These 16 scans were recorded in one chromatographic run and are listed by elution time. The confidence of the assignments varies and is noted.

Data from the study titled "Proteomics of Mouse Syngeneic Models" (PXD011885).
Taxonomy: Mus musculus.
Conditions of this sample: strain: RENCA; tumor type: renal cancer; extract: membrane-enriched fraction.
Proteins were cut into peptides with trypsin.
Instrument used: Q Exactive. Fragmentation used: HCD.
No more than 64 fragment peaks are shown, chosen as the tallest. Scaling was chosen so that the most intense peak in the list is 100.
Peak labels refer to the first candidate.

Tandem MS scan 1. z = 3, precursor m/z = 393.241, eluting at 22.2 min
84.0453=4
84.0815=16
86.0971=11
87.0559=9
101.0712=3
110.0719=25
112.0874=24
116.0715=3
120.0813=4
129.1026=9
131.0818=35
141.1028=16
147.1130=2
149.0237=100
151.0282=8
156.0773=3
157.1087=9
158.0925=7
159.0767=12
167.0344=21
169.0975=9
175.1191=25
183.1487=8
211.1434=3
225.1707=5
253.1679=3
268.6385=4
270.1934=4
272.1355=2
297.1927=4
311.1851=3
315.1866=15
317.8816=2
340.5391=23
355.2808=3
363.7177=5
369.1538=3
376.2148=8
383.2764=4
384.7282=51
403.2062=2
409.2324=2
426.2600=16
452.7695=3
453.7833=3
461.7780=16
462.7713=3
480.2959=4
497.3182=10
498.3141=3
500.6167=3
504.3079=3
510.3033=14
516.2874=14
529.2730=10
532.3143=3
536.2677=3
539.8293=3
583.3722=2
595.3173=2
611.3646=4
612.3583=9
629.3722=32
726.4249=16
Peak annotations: -
Proposed peptide: unidentified

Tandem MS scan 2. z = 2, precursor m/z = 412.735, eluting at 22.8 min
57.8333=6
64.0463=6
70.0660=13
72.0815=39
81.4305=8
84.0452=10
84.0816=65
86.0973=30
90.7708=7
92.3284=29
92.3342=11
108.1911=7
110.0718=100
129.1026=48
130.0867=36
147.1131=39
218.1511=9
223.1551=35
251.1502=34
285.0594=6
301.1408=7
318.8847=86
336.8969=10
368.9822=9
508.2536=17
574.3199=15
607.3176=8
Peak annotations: -
Proposed peptide: unassigned

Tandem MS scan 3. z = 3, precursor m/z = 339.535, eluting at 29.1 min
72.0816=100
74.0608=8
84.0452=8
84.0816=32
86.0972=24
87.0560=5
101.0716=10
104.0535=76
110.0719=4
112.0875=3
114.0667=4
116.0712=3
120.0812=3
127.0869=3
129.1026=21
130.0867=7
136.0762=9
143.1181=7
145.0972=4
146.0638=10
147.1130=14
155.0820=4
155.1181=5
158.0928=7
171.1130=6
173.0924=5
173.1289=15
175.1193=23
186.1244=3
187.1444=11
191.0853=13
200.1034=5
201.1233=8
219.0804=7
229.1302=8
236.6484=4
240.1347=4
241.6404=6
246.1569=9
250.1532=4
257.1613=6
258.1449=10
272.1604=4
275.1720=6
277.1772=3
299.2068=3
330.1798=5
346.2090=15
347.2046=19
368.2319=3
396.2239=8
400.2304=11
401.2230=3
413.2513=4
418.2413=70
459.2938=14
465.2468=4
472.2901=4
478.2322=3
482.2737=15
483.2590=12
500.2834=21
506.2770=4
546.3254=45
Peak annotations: [(175.1193, "y1+"), (246.1569, "y2+"), (347.2046, "y3+"), (418.2413, "y4+"), (240.1347, "y7+++"), (186.1244, "b2+"), (299.2068, "b3+"), (413.2513, "b4+"), (500.2834, "b5+"), (158.0928, "y1-NH3+"), (229.1302, "y2-NH3+"), (330.1798, "y3-NH3+"), (400.2304, "y4-H2O+"), (250.1532, "y5-H2O++"), (396.2239, "b4-NH3+"), (482.2737, "b5-H2O+"), (483.2590, "b5-NH3+"), (241.6404, "b5-H2O++"), (472.2901, "a5+"), (143.1181, "GL-CO internal"), (145.0972, "AT-CO internal"), (155.0820, "AT-H2O internal"), (171.1130, "GL internal"), (173.0924, "AT internal"), (258.1449, "SVA internal"), (272.1604, "VAT internal"), (72.0816, "Imm-V"), (74.0608, "Imm-T"), (84.0816, "Imm-K-NH3"), (86.0972, "Imm-L/I"), (87.0560, "Imm-N"), (112.0875, "Imm-R-NH3")]
Proposed peptide: KGLNSVATAR, 0.99
Modifications: none
Elemental formula: C42H77N15O14
Theoretical neutral mass: 1015.5774 Da
Intensity explained: 56%
Source protein: Epoxide hydrolase 1 (Ephx1, Q9D379)
Position in protein: 197-206
Residues the ladder does not order: K1-G2

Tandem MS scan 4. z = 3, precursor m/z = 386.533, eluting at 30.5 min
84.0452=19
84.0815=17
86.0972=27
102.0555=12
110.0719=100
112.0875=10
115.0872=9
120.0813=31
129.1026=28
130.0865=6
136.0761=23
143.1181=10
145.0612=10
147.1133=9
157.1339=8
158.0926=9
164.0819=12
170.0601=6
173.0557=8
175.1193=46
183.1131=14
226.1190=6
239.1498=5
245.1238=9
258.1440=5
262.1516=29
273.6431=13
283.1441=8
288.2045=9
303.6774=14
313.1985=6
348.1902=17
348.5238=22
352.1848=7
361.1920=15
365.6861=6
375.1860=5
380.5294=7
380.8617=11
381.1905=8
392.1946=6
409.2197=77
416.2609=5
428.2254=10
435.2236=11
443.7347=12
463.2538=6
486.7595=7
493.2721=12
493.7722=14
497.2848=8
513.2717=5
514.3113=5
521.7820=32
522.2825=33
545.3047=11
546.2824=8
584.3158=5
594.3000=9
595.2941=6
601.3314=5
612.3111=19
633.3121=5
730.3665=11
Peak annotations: [(175.1193, "y1+"), (262.1516, "y2+"), (409.2197, "y3+"), (158.0926, "y1-NH3+"), (245.1238, "y2-NH3+"), (392.1946, "y3-NH3+"), (380.5294, "precursor-H2O+++"), (84.0452, "Imm-Q-NH3"), (86.0972, "Imm-L/I"), (112.0875, "Imm-R-NH3"), (120.0813, "Imm-F")]
Proposed peptide: SSIWQFFSR, 0.60

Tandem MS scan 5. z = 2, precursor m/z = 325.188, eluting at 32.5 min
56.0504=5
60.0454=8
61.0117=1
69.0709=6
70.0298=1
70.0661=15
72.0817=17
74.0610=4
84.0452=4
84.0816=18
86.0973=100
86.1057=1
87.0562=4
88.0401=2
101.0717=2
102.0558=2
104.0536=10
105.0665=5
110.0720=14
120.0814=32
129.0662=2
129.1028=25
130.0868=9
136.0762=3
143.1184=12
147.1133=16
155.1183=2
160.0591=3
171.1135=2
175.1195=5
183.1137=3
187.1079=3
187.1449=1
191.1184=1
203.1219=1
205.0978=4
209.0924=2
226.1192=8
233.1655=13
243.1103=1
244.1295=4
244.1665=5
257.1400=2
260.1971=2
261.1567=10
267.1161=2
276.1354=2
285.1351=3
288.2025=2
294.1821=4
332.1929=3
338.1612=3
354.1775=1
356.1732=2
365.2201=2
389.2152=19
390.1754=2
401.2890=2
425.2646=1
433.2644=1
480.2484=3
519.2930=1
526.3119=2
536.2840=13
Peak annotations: -
Proposed peptide: none found

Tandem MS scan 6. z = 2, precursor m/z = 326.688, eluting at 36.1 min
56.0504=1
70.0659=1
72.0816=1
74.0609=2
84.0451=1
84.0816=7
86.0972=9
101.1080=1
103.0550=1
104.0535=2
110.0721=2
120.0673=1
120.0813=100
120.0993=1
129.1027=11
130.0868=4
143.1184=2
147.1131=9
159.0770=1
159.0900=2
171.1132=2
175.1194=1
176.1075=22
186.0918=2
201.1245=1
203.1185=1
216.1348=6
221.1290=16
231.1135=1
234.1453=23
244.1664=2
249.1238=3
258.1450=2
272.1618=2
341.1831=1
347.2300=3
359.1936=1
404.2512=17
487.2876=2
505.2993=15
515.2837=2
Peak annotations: -
Proposed peptide: unidentified

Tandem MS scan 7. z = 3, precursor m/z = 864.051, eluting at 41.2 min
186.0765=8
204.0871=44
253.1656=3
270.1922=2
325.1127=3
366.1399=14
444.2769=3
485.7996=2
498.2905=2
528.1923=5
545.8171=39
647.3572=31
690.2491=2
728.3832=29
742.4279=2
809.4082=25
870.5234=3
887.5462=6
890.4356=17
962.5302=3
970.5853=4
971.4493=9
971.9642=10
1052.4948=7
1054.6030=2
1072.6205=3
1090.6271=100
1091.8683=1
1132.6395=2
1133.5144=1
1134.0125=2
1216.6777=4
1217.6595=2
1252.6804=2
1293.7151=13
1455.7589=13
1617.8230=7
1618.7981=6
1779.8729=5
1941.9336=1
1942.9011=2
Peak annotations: -
Proposed peptide: unknown

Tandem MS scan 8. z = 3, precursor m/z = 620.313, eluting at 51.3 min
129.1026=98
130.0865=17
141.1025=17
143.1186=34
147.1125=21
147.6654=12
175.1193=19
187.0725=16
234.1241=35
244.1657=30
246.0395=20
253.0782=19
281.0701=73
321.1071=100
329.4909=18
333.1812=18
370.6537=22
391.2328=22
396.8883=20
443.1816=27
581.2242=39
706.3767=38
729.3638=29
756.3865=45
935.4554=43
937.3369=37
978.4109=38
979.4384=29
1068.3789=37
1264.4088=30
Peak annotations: [(147.1125, "y1+"), (244.1657, "y2+"), (391.2328, "y3+"), (706.3767, "y6+"), (935.4554, "y8+"), (756.3865, "b7+"), (129.1026, "y1-H2O+"), (130.0865, "y1-NH3+")]
Proposed peptide: GKKPTEDPANDTVDFPK, 0.90
Modifications: none
Elemental formula: C81H127N21O29
Theoretical neutral mass: 1857.9109 Da
Intensity explained: 31%
Residues the ladder does not order: G1-D7, P8-A9, N10-D11, T12-D14

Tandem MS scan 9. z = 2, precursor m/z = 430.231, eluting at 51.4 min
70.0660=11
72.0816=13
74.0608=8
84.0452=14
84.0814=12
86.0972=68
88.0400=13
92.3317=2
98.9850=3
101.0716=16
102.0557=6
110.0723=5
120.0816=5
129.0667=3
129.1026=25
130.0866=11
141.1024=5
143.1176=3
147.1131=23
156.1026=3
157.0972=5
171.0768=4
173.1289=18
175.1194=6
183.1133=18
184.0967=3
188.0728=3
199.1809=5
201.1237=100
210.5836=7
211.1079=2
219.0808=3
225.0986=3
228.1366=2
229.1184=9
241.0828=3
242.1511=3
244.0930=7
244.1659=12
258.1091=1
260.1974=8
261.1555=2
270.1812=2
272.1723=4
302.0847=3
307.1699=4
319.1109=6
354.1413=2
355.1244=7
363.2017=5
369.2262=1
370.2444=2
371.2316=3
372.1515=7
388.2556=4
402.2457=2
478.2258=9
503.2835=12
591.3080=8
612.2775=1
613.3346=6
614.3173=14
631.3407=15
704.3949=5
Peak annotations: [(147.1131, "y1+"), (260.1974, "y2+"), (388.2556, "y3+"), (503.2835, "y4+"), (631.3407, "y5+"), (229.1184, "b2+"), (129.1026, "y1-H2O+"), (130.0866, "y1-NH3+"), (370.2444, "y3-H2O+"), (371.2316, "y3-NH3+"), (613.3346, "y5-H2O+"), (614.3173, "y5-NH3+"), (307.1699, "y5-H2O++"), (211.1079, "b2-H2O+"), (88.0400, "a1+"), (201.1237, "a2+"), (242.1511, "LQ internal"), (244.0930, "QD internal"), (372.1515, "QDQ internal"), (84.0452, "Imm-Q-NH3"), (84.0814, "Imm-K-NH3"), (86.0972, "Imm-L/I"), (101.0716, "Imm-Q")]
Proposed peptide: DLQDQLK, 0.90
Modifications: none
Elemental formula: C36H62N10O14
Theoretical neutral mass: 858.4447 Da
Intensity explained: 63%
Residues the ladder does not order: D1-L2

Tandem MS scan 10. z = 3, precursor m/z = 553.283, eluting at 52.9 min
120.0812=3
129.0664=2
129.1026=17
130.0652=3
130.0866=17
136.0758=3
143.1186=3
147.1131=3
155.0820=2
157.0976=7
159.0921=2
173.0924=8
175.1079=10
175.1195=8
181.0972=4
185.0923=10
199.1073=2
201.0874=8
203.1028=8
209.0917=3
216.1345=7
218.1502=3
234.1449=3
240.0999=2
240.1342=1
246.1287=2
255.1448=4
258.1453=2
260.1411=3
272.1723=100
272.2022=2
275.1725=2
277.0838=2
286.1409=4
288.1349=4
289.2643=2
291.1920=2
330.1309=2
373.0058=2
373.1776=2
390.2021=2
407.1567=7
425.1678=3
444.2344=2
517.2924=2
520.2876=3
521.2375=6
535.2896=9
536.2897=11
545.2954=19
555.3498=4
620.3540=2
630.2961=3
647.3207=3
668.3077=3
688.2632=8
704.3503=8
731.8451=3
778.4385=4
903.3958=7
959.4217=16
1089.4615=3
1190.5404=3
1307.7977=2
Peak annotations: -
Proposed peptide: not identified

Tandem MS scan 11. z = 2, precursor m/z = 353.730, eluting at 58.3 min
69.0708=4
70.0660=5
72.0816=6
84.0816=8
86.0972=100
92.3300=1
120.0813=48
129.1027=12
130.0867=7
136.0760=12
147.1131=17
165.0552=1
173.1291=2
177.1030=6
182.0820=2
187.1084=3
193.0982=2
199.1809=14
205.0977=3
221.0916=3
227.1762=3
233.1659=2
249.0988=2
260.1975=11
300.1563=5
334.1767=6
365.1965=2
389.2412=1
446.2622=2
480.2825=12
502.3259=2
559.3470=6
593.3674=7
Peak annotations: -
Proposed peptide: not identified

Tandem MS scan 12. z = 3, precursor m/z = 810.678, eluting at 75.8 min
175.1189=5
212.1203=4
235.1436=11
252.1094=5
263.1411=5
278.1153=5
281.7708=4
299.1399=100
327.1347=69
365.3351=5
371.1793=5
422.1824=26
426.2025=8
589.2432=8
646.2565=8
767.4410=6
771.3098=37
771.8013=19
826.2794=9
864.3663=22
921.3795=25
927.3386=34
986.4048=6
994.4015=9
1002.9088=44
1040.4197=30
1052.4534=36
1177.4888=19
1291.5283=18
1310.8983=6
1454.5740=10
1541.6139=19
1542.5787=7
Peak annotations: [(175.1189, "y1+"), (422.1824, "y3+"), (826.2794, "y6+"), (927.3386, "y7+"), (1040.4197, "y8+"), (1177.4888, "y9+"), (589.2432, "y9++"), (1291.5283, "y10+"), (646.2565, "y10++"), (1454.5740, "y11+"), (1541.6139, "y12+"), (771.3098, "y12++"), (864.3663, "y14++"), (921.3795, "y15++"), (1002.9088, "y16++"), (1052.4534, "y17++"), (327.1347, "b2+"), (426.2025, "b3+"), (994.4015, "y16-NH3++"), (299.1399, "a2+"), (235.1436, "YV-CO internal"), (252.1094, "NH internal"), (263.1411, "YV internal"), (278.1153, "YN internal")]
Proposed peptide: YYVYNSVSYNHLTC[Carbamidomethyl]EDSC[Carbamidomethyl]R, 0.99
Modifications: carbamidomethylation on C14 and carbamidomethylation on C18
Elemental formula: C104H148N28O36S2
Theoretical neutral mass: 2429.0052 Da
Intensity explained: 90%
Source protein: Acid sphingomyelinase-like phosphodiesterase 3b (Smpdl3b, P58242)
Position in protein: 392-410
Residues the ladder does not order: S6-V7, C14-D16, S17-C18

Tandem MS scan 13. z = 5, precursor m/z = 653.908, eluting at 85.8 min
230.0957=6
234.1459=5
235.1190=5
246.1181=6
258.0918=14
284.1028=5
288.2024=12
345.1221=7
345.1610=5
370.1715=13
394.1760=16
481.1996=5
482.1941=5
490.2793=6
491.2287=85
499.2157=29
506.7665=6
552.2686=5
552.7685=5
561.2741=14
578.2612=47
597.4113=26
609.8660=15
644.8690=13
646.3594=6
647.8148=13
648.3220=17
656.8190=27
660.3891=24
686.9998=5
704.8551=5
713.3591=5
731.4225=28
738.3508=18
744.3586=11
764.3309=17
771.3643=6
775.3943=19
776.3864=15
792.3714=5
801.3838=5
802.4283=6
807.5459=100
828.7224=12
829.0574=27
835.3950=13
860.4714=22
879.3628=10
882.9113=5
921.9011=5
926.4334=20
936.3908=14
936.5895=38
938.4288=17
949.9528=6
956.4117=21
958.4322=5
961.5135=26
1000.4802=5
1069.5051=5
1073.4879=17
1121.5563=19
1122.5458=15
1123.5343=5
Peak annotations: [(234.1459, "y2+"), (394.1760, "y3+"), (491.2287, "y4+"), (246.1181, "y4++"), (578.2612, "y5+"), (764.3309, "y6+"), (879.3628, "y7+"), (936.3908, "y8+"), (656.8190, "b12++"), (713.3591, "b13++"), (744.3586, "b19+++"), (647.8148, "b12-H2O++"), (704.8551, "b13-NH3++"), (949.9528, "b17-H2O++"), (345.1221, "SPC[Carbamidomethyl] internal"), (648.3220, "PHWQV internal")]
Proposed peptide: EVKPASTRPC[Carbamidomethyl]ADLPC[Carbamidomethyl]PHWQVGDWSPC[Carbamidomethyl]SK, 0.90
Modifications: carbamidomethylation on C10, carbamidomethylation on C15 and carbamidomethylation on C26
Elemental formula: C141H213N41O43S3
Theoretical neutral mass: 3264.4903 Da
Intensity explained: 29%
Source protein: A disintegrin and metalloproteinase with thrombospondin motifs 1 (Adamts1, P97857)
Position in protein: 896-923
Residues the ladder does not order: E1-D12, P14-Q19, S27-K28

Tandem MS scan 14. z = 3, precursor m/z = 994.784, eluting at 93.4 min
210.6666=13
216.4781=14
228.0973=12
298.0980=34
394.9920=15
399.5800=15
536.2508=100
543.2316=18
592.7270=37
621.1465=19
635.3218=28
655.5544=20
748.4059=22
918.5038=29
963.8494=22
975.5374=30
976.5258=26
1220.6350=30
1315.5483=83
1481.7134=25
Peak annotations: [(536.2508, "y4+"), (635.3218, "y5+"), (748.4059, "y6+"), (918.5038, "y8+"), (975.5374, "y9+"), (1220.6350, "y12+"), (1481.7134, "y14+"), (298.0980, "b2+"), (1315.5483, "b12+"), (592.7270, "b11-H2O++")]
Proposed peptide: HC[Carbamidomethyl]PDAASTC[Carbamidomethyl]TTLWC[Carbamidomethyl]TGTSGGLLVC[Carbamidomethyl]QTK, 0.90
Modifications: carbamidomethylation on C2, carbamidomethylation on C9, carbamidomethylation on C14 and carbamidomethylation on C24
Elemental formula: C122H196N36O43S4
Theoretical neutral mass: 2981.3140 Da
Intensity explained: 71%
Source protein: A disintegrin and metalloproteinase with thrombospondin motifs 1 (Adamts1, P97857)
Position in protein: 499-525
Residues the ladder does not order: H1-C2, P3-L12, C14-T15, G16-S18, G20-L21, C24-K27

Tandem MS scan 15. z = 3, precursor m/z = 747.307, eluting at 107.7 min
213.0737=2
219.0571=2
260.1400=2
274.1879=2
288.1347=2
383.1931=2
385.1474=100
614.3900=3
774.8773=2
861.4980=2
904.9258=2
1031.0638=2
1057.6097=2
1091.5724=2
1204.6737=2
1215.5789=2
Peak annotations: -
Proposed peptide: no reliable match

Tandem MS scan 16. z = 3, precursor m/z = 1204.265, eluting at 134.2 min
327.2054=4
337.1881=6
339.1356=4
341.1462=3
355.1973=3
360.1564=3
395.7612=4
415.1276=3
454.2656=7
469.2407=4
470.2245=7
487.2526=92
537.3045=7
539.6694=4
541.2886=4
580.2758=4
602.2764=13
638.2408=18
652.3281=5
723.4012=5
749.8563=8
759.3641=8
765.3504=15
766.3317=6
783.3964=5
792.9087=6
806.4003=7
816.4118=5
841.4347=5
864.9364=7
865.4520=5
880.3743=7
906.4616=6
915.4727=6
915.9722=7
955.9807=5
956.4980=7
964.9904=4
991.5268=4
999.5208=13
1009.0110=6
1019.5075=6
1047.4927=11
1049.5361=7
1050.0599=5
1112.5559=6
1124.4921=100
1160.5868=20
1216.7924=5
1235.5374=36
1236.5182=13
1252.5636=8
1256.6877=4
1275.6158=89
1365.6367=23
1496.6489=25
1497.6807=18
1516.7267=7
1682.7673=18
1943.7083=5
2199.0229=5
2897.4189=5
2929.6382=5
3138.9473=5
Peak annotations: [(487.2526, "y4+"), (602.2764, "y5+"), (765.3504, "y6+"), (880.3743, "y7+"), (1124.4921, "y9+"), (1252.5636, "y10+"), (1365.6367, "y11+"), (1496.6489, "y12+"), (1682.7673, "y14+"), (1047.4927, "b9+"), (1160.5868, "b10+"), (1275.6158, "b11+"), (1516.7267, "b14+"), (864.9364, "b16++"), (915.4727, "b17++"), (964.9904, "b18++"), (469.2407, "y4-H2O+"), (470.2245, "y4-NH3+"), (1235.5374, "y10-NH3+"), (749.8563, "b14-H2O++"), (806.4003, "b15-H2O++"), (906.4616, "b17-H2O++"), (955.9807, "b18-H2O++"), (956.4980, "b18-NH3++"), (999.5208, "b19-H2O++"), (1049.5361, "b20-NH3++"), (1019.5075, "a9+"), (341.1462, "PNE internal"), (355.1973, "PGSI internal"), (360.1564, "PFD internal"), (454.2656, "PGSIV internal"), (915.9722, "b17++ iso1")]
Proposed peptide: YC[Carbamidomethyl]VRPNSGIIDPGSIVTVSVMLQPFDYDPNEK, 0.90
Modifications: carbamidomethylation on C2
Elemental formula: C160H248N40O51S2
Theoretical neutral mass: 3609.7484 Da
Intensity explained: 75%
Source protein: Vesicle-associated membrane protein-associated protein A (Vapa, Q9WV55)
Position in protein: 59-90
Residues the ladder does not order: Y1-I9, P12-S14, I15-V16, S19-V20, P24-F25, P29-K32